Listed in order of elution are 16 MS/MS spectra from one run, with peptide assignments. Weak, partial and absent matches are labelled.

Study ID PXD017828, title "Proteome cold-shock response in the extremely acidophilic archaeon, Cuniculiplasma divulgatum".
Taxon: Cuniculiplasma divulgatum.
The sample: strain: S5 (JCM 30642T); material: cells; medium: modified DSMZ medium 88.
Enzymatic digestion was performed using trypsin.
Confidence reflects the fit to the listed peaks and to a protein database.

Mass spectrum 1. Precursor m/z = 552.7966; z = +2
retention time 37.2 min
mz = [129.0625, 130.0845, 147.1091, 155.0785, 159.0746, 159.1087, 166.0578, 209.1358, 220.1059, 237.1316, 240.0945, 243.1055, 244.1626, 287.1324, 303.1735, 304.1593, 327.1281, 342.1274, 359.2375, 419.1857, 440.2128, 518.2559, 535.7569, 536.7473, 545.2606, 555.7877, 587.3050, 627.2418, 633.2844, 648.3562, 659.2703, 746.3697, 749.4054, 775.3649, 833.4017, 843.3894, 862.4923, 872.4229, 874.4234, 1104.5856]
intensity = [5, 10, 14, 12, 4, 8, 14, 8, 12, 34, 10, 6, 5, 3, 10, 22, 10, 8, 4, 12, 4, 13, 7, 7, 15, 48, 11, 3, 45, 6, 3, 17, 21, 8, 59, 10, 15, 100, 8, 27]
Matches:
1) NQITTGETIK [90%]
Peak assignments:
ion	m/z
y1-17	130.0845
b2	243.1055
b4-17	440.2128
y6	648.3562
y7	749.4054
y8	862.4923
precursor	1104.5856

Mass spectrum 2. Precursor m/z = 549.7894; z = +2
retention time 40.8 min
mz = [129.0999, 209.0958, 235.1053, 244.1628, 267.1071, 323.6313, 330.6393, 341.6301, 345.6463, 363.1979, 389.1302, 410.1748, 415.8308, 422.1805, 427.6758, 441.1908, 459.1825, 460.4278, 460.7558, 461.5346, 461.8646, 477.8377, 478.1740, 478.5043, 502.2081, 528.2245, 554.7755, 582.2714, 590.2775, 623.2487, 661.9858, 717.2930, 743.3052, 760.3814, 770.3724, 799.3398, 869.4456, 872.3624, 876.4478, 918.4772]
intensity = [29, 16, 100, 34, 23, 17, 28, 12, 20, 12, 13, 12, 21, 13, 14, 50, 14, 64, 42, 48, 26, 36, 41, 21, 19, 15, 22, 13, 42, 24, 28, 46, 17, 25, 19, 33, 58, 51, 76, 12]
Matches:
1) TKVESFYPK [90%]
Peak assignments:
ion	m/z
y2	244.1628
y6	770.3724
y7	869.4456

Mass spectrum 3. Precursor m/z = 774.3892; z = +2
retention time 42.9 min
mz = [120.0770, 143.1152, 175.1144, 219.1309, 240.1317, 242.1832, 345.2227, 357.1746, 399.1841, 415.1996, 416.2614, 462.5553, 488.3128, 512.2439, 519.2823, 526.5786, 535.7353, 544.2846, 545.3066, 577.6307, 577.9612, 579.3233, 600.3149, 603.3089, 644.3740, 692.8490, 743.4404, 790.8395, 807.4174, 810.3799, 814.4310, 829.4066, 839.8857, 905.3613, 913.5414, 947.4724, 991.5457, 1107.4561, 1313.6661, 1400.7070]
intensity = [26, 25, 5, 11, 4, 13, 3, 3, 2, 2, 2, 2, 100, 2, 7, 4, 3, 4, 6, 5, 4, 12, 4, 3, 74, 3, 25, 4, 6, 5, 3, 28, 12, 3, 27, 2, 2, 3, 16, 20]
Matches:
1) FSNLEKPEEVAER [90%]
Peak assignments:
ion	m/z
y7^2	415.1996
y10^2	600.3149
y5	603.3089
y7	829.4066
y11	1313.6661
y12	1400.7070

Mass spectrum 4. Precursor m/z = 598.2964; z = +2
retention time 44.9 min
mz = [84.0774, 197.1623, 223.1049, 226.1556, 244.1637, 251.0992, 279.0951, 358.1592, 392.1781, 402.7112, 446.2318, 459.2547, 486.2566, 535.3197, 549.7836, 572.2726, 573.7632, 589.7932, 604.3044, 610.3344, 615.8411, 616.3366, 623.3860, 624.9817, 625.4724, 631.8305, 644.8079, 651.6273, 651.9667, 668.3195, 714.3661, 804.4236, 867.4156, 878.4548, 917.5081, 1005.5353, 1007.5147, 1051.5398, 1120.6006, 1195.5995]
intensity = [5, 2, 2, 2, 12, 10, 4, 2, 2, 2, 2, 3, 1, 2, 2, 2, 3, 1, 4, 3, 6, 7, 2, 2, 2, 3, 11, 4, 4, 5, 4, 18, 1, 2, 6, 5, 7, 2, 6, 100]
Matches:
1) DYLSLGDKER [90%]
Peak assignments:
ion	m/z
a2	251.0992
b2	279.0951
b3	392.1781
y7^2	402.7112
y8^2	459.2547
precursor-17^2	589.7932
y5	604.3044
y7	804.4236
y8	917.5081
precursor	1195.5995

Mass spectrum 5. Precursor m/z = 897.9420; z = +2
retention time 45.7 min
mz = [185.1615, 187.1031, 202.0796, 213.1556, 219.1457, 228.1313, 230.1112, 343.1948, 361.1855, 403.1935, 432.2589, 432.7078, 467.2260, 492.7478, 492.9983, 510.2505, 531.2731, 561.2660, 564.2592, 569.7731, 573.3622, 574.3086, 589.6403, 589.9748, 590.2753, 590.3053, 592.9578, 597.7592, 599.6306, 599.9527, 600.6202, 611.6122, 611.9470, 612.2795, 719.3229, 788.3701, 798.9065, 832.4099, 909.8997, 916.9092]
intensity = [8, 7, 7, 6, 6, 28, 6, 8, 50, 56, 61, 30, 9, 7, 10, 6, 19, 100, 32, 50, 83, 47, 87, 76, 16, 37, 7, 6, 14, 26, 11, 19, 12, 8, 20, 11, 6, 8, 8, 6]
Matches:
1) EKGEVYGVTLEGQEEK [90%]
Peak assignments:
ion	m/z
y8^2	467.2260
y5	590.2753
y6	719.3229
y7	832.4099

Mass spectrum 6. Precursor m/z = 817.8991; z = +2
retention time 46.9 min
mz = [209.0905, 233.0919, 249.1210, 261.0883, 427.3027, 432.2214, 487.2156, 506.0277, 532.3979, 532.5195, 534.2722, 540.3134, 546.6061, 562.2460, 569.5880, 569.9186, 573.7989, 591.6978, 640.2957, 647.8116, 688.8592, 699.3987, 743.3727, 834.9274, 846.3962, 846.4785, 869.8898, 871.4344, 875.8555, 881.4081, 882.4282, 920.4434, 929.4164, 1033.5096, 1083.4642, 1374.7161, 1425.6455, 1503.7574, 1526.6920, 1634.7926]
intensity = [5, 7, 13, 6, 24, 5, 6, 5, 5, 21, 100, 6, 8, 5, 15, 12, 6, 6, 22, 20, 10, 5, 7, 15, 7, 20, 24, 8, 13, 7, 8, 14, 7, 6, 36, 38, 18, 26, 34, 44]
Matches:
1) MEVELTKEEEIER [90%]
Peak assignments:
ion	m/z
a2	233.0919
b2	261.0883
y9^2	573.7989
y12-18^2	743.3727
y8	1033.5096
y11	1374.7161
y12	1503.7574
precursor	1634.7926

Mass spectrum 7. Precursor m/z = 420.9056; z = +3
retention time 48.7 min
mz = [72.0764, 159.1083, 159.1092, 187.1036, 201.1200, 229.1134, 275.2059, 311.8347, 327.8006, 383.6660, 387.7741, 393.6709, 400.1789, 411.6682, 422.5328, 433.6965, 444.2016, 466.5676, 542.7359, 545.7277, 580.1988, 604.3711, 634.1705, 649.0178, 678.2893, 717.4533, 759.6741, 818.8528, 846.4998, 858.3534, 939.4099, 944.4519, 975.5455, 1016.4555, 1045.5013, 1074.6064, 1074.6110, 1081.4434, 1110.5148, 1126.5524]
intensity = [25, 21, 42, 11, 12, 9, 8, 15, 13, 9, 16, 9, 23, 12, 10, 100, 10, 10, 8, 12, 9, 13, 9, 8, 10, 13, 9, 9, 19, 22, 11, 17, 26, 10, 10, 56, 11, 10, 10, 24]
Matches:
1) SVVEEISEIKK [99%]
Peak assignments:
ion	m/z
y2	275.2059
y5	604.3711
y6	717.4533
y7	846.4998
y8	975.5455
y9	1074.6064

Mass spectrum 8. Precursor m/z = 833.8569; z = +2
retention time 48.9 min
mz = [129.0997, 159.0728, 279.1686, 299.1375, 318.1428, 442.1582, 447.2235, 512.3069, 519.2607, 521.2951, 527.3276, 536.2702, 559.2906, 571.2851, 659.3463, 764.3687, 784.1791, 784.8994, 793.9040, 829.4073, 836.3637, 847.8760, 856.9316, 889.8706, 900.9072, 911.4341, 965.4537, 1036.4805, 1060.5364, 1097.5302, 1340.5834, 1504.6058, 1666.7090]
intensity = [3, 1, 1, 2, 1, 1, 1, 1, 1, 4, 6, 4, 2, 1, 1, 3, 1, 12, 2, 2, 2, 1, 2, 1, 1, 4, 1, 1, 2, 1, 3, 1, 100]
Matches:
1) YYDEGQFSTGSMGPK [90%]
Peak assignments:
ion	m/z
a2	299.1375
b3	442.1582
y5	519.2607
y8	764.3687
y9	911.4341
y13	1340.5834
precursor	1666.7090

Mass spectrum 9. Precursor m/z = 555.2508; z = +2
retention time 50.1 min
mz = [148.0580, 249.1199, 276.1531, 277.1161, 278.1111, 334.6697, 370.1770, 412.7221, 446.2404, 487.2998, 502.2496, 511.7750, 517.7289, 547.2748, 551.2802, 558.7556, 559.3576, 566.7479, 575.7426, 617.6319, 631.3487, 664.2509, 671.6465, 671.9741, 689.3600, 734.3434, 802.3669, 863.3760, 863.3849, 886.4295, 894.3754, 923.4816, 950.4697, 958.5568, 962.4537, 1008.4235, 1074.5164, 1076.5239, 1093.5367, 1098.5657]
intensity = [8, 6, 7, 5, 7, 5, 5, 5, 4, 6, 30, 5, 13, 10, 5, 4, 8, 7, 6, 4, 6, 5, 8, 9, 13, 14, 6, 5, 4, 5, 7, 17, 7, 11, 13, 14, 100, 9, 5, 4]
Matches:
1) EAEFTGEVVE [60%]
2) other [40%]
Peak assignments:
ion	m/z
y1	148.0580
b8	863.3760
b9	962.4537

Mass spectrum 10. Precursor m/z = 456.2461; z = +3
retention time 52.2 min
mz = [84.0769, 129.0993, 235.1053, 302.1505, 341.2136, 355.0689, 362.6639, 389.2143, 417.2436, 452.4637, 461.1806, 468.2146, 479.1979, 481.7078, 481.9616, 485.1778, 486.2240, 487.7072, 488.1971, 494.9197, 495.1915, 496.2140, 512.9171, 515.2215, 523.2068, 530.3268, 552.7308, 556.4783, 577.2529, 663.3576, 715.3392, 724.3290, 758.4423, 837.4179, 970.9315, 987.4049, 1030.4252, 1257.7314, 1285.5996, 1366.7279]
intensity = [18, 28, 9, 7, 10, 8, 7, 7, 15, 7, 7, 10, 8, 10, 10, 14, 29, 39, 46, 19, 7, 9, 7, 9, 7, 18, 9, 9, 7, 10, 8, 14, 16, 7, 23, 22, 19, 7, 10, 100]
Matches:
1) DKDHLDILLER [90%]
Peak assignments:
ion	m/z
b6^2	362.6639
y3	417.2436
b4-17	479.1979
b4	496.2140
y4	530.3268
b6	724.3290
y6	758.4423
b7	837.4179
precursor	1366.7279

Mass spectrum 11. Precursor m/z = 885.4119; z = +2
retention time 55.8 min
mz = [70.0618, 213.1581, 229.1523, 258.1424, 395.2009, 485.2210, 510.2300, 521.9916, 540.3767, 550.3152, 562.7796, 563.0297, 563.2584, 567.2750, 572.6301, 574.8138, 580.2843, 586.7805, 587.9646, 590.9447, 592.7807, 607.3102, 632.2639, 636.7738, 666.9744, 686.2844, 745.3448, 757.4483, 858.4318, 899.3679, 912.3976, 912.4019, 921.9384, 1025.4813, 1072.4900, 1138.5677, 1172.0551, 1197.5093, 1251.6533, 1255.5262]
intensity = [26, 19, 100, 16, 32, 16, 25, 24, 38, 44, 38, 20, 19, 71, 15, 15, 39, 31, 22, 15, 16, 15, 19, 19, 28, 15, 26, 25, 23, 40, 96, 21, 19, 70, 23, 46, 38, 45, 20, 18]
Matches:
1) MEEELLISEEEYQK [90%]
Peak assignments:
ion	m/z
y2-17	258.1424
y4	567.2750
b5	632.2639
b6	745.3448
b7	858.4318
y7	912.3976
y8	1025.4813
y9	1138.5677
y10	1251.6533

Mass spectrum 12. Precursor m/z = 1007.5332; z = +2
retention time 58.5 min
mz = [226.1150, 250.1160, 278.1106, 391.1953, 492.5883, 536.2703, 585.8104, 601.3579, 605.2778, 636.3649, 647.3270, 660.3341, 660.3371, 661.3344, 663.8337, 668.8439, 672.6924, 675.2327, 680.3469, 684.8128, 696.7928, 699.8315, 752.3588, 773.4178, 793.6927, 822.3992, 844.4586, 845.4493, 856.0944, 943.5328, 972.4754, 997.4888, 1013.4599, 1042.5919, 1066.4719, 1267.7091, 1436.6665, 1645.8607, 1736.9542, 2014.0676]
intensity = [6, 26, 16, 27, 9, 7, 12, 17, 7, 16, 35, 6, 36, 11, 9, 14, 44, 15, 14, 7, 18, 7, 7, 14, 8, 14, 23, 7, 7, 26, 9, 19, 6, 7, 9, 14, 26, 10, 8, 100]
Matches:
1) NYIIENPQVVAIEAQGQK [90%]
Peak assignments:
ion	m/z
a2	250.1160
b2	278.1106
b3	391.1953
y6	660.3341
y7	773.4178
y8	844.4586
y9	943.5328
b8	972.4754
y10	1042.5919
y12	1267.7091
y16	1736.9542
precursor	2014.0676

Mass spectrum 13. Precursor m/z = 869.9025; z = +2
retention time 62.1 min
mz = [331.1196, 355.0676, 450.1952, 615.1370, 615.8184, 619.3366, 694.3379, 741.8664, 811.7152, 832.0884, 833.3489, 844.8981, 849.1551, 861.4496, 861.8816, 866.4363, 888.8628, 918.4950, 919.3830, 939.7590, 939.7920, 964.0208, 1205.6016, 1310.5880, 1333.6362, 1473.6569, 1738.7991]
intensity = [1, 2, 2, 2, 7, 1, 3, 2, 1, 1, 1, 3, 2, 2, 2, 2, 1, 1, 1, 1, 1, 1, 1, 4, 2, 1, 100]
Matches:
1) YGNAEGNDLWTELEK [60%]
2) other [40%]
Peak assignments:
ion	m/z
y5	619.3366
y7	918.4950
y11	1333.6362
precursor	1738.7991

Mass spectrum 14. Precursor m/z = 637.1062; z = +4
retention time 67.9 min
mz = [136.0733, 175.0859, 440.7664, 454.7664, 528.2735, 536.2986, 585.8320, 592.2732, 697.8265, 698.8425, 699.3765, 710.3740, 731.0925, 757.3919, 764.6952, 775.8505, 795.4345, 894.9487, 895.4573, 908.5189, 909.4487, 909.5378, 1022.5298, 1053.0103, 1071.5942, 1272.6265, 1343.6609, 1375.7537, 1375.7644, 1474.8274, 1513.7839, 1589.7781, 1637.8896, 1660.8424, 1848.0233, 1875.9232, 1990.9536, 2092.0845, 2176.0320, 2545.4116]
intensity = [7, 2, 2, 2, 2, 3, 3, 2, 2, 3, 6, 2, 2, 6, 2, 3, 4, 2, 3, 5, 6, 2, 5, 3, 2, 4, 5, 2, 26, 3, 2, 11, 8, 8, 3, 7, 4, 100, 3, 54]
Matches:
1) IREELGPIYVPDEIHIVNTLPK [90%]
Peak assignments:
ion	m/z
imm Y	136.0733
b8^2	454.7664
b4	528.2735
b9^2	536.2986
b10^2	585.8320
b7	795.4345
b8	908.5189
b9	1071.5942
y12	1375.7537
y13	1474.8274
y14	1637.8896
y16	1848.0233
precursor	2545.4116

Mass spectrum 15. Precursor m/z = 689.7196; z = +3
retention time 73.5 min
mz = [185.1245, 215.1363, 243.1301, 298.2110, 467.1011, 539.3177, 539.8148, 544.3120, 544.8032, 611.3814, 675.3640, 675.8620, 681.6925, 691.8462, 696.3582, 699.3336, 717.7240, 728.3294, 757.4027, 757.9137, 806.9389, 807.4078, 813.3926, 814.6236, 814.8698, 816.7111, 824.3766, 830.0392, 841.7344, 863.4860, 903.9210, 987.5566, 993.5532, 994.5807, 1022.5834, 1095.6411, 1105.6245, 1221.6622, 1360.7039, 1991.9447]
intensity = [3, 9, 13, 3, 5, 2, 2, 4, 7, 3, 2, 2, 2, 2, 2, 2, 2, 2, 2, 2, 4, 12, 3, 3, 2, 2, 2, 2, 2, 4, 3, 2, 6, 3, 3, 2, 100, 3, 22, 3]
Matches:
1) ELVIVDFNEQLTGLHVIK [60%]
2) other [40%]
Peak assignments:
ion	m/z
a2	215.1363
b2	243.1301
y13^2	757.4027
y14^2	806.9389
y15^2	863.4860

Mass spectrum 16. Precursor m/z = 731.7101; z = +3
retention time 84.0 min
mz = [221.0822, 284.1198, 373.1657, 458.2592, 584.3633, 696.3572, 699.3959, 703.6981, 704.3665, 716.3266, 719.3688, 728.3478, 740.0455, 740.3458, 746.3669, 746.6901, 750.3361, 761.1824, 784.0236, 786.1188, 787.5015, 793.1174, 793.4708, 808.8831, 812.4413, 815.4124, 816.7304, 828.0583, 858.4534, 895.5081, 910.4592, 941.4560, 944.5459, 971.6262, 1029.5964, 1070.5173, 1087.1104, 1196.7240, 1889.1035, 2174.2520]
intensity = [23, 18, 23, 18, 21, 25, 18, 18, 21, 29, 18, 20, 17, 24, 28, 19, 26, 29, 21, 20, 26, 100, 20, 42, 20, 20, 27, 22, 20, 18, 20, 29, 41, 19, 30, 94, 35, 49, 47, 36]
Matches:
1) DPAIFALANPLPEIWPDDAK [60%]
2) other [40%]
Peak assignments:
ion	m/z
b3	284.1198
y9	1070.5173